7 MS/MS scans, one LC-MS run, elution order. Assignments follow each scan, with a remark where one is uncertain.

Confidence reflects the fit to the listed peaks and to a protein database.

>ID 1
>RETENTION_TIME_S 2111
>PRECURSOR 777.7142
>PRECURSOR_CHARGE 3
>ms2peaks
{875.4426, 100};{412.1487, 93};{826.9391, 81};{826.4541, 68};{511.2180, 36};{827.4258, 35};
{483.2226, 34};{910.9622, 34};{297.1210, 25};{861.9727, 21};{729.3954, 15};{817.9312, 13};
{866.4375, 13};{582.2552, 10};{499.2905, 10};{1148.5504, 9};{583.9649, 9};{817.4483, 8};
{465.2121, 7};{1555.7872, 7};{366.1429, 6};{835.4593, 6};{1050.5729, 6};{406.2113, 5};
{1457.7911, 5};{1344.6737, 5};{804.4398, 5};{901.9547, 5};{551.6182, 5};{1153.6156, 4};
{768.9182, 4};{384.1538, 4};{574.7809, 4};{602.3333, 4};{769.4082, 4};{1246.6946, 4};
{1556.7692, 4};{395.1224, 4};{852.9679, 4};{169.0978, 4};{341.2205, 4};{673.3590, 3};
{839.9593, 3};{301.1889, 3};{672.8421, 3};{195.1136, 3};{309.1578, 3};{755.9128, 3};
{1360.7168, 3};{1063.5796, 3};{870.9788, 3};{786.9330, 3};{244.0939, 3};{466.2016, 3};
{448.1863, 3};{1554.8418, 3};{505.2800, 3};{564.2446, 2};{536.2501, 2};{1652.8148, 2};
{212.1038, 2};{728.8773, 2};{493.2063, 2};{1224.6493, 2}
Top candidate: [Gln->pyro-Glu]-QGQDVAPPPNPVPQRTS[Phospho]PTGPK
Match confidence: high
Runners-up: [Gln->pyro-Glu]-QGQDVAPPPNPVPQRT[Phospho]SPTGPK (very low)
These differ only in where the modification sits.
Bonds covered: 9 of 21; Protein: Microtubule-associated protein RP/EB family member 3 (Mapre3, D3Z6G3); Residues: 131-152
What each peak is, assuming the first: 169.10 is int(AP) | 195.11 is int(PP) | 212.10 is int(PN) | 244.09 is int(QD) | 297.12 is b3 | 301.19 is y3 | 309.16 is int(PPN) | 384.15 is a4 | 395.12 is b4-NH3 | 406.21 is int(PPPN) | 412.15 is b4 | 483.22 is a5 | 493.21 is b5-H2O | 499.29 is y5 | 505.28 is int(PPNPV) | 511.22 is b5 | 564.24 is b6-H2O | 574.78 is y10^2 | 582.26 is b6 | 602.33 is int(PPPNPV) | 672.84 is y12^2 | 729.40 is y14-H3PO4^2 | 826.45 is y16-H3PO4^2 | 861.97 is y17-H3PO4^2 | 866.44 is y16-H2O^2 | 875.44 is y16^2 | 901.95 is y17-H2O^2 | 910.96 is y17^2 | 1050.57 is y10-H3PO4 | 1148.55 is y10 | 1246.69 is y12-H3PO4 | 1344.67 is y12 | 1457.79 is y14-H3PO4 | 1554.84 is y15-H3PO4 | 1652.81 is y15

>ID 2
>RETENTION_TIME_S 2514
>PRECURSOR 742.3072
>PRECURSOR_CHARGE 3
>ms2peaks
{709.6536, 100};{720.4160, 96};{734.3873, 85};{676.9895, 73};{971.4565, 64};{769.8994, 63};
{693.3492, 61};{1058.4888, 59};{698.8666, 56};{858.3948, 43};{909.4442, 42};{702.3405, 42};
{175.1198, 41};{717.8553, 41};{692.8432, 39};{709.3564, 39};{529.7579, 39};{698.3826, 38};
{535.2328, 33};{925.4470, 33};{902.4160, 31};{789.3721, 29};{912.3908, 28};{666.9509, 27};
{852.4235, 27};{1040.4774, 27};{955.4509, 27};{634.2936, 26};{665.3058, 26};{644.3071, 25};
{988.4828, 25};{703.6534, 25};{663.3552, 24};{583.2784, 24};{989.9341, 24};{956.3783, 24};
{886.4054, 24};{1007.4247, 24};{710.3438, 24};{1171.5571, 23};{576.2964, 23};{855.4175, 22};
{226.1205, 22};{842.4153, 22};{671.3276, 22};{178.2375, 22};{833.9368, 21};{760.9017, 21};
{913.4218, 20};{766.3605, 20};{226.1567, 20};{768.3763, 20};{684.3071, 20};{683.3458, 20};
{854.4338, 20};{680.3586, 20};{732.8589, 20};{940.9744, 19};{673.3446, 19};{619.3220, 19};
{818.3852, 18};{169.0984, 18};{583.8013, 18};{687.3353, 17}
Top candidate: KPPEFEGGESLS[Phospho]SGS[Phospho]LC[Carbamidomethyl]QR
Match confidence: high
Runners-up: none
Bonds covered: 7 of 18; Protein: Serine/threonine-protein kinase MARK1 (Mark1, Q8VHJ5); Residues: 371-389
What each peak is: 175.12 is y1 | 226.16 is b2 | 535.23 is y9-H3PO4^2 | 576.30 is y4 | 702.34 is y6-H3PO4 | 709.65 is parent-H3PO4^3 | 789.37 is y7-H3PO4 | 842.42 is b8 | 956.38 is y8-H3PO4 | 971.46 is b9 | 1040.48 is b10-H2O | 1058.49 is b10 | 1171.56 is b11

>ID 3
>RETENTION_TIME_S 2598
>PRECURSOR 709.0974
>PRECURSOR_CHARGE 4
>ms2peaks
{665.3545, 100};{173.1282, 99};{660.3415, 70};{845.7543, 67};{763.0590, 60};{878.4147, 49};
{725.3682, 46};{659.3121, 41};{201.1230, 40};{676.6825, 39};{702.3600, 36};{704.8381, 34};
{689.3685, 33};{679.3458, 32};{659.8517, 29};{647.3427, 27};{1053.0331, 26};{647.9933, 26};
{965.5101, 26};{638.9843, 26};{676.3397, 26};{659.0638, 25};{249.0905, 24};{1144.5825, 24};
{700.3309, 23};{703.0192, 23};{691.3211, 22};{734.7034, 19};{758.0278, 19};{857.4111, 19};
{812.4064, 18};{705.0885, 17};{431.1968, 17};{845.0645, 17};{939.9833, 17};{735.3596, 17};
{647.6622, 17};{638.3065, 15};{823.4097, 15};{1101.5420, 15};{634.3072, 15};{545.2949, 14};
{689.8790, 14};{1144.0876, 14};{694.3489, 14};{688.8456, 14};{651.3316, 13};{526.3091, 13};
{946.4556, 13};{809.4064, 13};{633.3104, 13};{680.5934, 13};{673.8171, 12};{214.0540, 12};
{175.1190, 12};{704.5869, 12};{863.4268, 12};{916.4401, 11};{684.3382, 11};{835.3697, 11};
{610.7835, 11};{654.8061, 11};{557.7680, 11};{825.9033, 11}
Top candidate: TVTM[Oxidation]IS[Phospho]PEDEQKGEKVYLYTHLR
Match confidence: high
Runners-up: none
Bonds covered: 9 of 22
What each peak is: 173.13 is a2 | 175.12 is y1 | 201.12 is b2 | 431.20 is b4-H2O | 526.31 is y4 | 659.06 is y21^4 | 659.31 is y21^4 13C | 689.37 is y5 | 689.88 is y11^2 | 702.36 is y17^3 | 704.59 is parent-H2O^4 | 704.84 is parent-NH3^4 | 705.09 is parent-NH3^4 13C | 758.03 is y18^3 | 857.41 is b8-H3PO4 | 878.41 is y21^3 | 939.98 is y15^2 | 965.51 is y7 | 1053.03 is y17^2 | 1144.09 is y19-H3PO4^2 | 1144.58 is y19-H3PO4^2 13C

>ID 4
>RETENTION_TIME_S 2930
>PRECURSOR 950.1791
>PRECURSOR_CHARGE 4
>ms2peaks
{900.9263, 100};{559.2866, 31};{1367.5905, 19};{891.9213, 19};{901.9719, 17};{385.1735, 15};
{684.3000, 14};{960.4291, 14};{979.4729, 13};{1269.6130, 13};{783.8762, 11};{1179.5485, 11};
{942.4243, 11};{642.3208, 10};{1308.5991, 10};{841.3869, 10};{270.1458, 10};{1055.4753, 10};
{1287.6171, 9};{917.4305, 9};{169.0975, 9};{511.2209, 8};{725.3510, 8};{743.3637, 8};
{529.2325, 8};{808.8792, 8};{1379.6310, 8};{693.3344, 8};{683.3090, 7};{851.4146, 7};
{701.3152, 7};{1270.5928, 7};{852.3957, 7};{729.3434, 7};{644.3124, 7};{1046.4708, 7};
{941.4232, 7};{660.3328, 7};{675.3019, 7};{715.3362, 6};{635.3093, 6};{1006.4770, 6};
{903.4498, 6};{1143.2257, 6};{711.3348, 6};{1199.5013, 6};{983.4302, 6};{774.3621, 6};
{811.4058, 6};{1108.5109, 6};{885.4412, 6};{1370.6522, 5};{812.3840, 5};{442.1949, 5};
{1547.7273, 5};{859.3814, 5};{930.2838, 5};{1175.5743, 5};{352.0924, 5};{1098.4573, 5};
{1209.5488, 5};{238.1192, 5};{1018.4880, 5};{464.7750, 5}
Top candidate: SATPATDGSATPATDGSVTPATDGSITPATDGS[Phospho]VTPATDR
Match confidence: low
Runners-up: SATPATDGSATPATDGSVTPATDGSITPATDGSVT[Phospho]PATDR (very low); SATPATDGSATPATDGSVTPATDGSITPAT[Phospho]DGSVTPATDR (very low)
These differ only in where the modification sits.
Protein: CaM kinase-like vesicle-associated protein (Camkv, Q3UHL1); Residues: 396-435
What each peak is, assuming the first: 270.15 is int(ATP) | 385.17 is int(PATD) | 442.19 is int(PATDG) | 559.29 is y5 | 635.31 is y13-H3PO4^2 | 642.32 is y6-H2O | 660.33 is y6 | 675.30 is y13-H2O^2 | 683.31 is b8-H2O | 684.30 is y13^2 | 701.32 is b8 | 859.38 is b10 | 885.44 is y9-H3PO4 | 942.42 is b11-H2O | 960.43 is b11 | 983.43 is y9 | 1006.48 is y21-H3PO4^2 | 1046.47 is y21-H2O^2 | 1055.48 is y21^2 | 1098.46 is y10 | 1199.50 is y11 | 1269.61 is y13-H3PO4 | 1367.59 is y13 | 1370.65 is y14-H3PO4

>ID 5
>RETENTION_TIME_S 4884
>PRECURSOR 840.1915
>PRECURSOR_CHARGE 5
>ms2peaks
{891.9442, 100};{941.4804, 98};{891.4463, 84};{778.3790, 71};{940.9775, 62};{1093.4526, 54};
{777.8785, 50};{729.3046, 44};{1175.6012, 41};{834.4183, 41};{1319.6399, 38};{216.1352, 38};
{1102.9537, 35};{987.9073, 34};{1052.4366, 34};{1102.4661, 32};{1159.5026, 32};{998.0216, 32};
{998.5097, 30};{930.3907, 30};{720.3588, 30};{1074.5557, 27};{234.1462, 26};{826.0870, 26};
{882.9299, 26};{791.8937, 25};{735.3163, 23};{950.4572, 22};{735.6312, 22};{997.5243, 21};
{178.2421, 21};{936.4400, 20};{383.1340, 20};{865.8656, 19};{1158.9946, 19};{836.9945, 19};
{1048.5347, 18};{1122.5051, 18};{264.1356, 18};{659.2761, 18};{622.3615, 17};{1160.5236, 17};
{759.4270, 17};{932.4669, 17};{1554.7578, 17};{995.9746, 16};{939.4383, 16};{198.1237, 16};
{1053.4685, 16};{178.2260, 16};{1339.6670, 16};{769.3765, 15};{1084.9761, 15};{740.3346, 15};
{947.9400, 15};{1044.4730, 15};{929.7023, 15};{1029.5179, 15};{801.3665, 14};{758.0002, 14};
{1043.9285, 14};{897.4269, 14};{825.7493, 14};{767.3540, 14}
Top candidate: SKS[Phospho]PPPPEEEAKDEEEDQTLVNLDTYTSDLHFQISK
Match confidence: low
Runners-up: S[Phospho]KSPPPPEEEAKDEEEDQTLVNLDTYTSDLHFQISK (very low)
These differ only in where the modification sits.
Protein: Heterogeneous nuclear ribonucleoprotein U-like protein 2 (Hnrnpul2, Q00PI9); Residues: 224-259
What each peak is, assuming the first: 198.12 is b2-H2O | 216.14 is b2 | 234.15 is y2 | 383.13 is b3 | 622.36 is y5 | 720.36 is y12^2 | 735.32 is b19^3 | 759.43 is y6 | 769.38 is y13-NH3^2 | 777.88 is y13^2 | 778.38 is y13^2 13C | 834.42 is y14^2 | 865.87 is b15^2 | 882.93 is y15-NH3^2 | 891.45 is y15^2 | 891.94 is y15^2 13C | 930.39 is b16^2 | 932.47 is y16-NH3^2 | 940.98 is y16^2 | 941.48 is y16^2 13C | 987.91 is b17^2 | 997.52 is y17^2 | 998.02 is y17^2 13C | 1053.47 is b19-H3PO4^2 | 1074.56 is y9 | 1093.45 is b19-H2O^2 | 1102.47 is b19^2 | 1158.99 is b20^2 | 1159.50 is b20^2 13C | 1175.60 is y10 | 1554.76 is y13

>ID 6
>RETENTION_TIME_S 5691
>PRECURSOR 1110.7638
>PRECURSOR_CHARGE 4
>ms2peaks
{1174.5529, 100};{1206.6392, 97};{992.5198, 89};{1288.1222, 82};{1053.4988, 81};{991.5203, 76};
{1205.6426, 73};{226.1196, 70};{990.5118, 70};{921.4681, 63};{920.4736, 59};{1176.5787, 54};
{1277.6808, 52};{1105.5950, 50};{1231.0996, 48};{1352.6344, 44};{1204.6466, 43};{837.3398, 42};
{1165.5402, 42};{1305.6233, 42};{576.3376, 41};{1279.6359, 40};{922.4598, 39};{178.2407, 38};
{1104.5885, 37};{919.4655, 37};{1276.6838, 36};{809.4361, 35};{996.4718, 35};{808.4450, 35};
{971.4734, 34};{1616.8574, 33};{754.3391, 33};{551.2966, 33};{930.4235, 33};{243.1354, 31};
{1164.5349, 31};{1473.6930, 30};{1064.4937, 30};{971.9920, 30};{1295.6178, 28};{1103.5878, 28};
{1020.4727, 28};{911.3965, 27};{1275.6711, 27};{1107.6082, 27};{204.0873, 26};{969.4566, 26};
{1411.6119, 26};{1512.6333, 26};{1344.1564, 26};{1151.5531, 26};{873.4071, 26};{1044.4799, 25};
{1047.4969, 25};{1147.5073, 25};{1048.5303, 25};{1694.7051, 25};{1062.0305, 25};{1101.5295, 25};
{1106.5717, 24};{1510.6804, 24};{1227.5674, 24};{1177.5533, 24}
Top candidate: DNKEASS[Phospho]PDDLELELENLEINDDTLELEGADEAEDLTKK
Match confidence: low
Runners-up: DNKEAS[Phospho]SPDDLELELENLEINDDTLELEGADEAEDLTKK (very low)
These differ only in where the modification sits.
Protein: Regulator of nonsense transcripts 2 (Upf2, A2AT37); Residues: 506-544
What each peak is, assuming the first: 996.47 is y18^2 | 1044.48 is y19-H2O^2 | 1048.53 is y9 | 1053.50 is y19^2 | 1101.53 is y10-H2O | 1165.54 is y21-H2O^2 | 1174.55 is y21^2 | 1176.58 is y11 | 1231.10 is y22^2 | 1288.12 is y23^2 | 1305.62 is y12 | 1352.63 is y24^2 | 1473.69 is y26^2

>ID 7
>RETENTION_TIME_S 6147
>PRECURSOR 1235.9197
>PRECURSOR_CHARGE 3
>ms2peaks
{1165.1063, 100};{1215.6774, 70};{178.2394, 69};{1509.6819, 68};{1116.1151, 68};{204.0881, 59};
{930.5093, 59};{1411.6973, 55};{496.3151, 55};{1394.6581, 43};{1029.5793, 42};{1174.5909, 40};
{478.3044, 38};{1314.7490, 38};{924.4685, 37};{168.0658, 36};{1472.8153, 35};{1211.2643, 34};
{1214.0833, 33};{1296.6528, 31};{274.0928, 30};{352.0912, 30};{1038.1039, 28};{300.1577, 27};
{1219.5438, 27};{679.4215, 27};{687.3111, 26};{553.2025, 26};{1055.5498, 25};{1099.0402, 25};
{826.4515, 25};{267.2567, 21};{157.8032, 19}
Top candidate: T[Phospho]GSESSRPNTALLDPSS[Phospho]PEFSAVVSVGDWLQAIK
Match confidence: very low
Runners-up: TGSES[Phospho]SRPNTALLDPSS[Phospho]PEFSAVVSVGDWLQAIK (very low); TGSESS[Phospho]RPNTALLDPSS[Phospho]PEFSAVVSVGDWLQAIK (very low); TGS[Phospho]ESSRPNTALLDPSS[Phospho]PEFSAVVSVGDWLQAIK (very low)
These differ only in where the modification sits.
What each peak is, assuming the first: 352.09 is int(PSS[Phospho]) | 687.31 is b7-H3PO4 | 930.51 is y8 | 1029.58 is y9 | 1099.04 is y20^2 | 1215.68 is y11 | 1296.65 is b13-H3PO4 | 1314.75 is y12 | 1411.70 is b14-H3PO4 | 1472.82 is y14 | 1509.68 is b14

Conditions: The origin of the sample is Mus musculus. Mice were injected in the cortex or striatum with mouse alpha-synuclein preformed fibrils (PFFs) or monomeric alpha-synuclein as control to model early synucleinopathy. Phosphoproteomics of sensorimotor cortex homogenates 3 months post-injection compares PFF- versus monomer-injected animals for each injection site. Cortex homogenized in ammonium bicarbonate with inhibitors, acetone precipitated, reduced/alkylated (iodoethanol), barocycler trypsin digestion, C18 desalting, PolyMAC phosphopeptide enrichment; nanoLC C18 160-min gradient, Orbitrap Fusion Lumos DDA HCD. Experimental condition: strain: C57; material: sensorimotor cortex homogenate; treatment: alpha-synuclein preformed fibrils; time: 3 months post-injection; extract: phosphopeptide enrichment (PolyMAC). The proteins had been digested by trypsin. MS2 spectra: HCD, acquired on Orbitrap Fusion Lumos.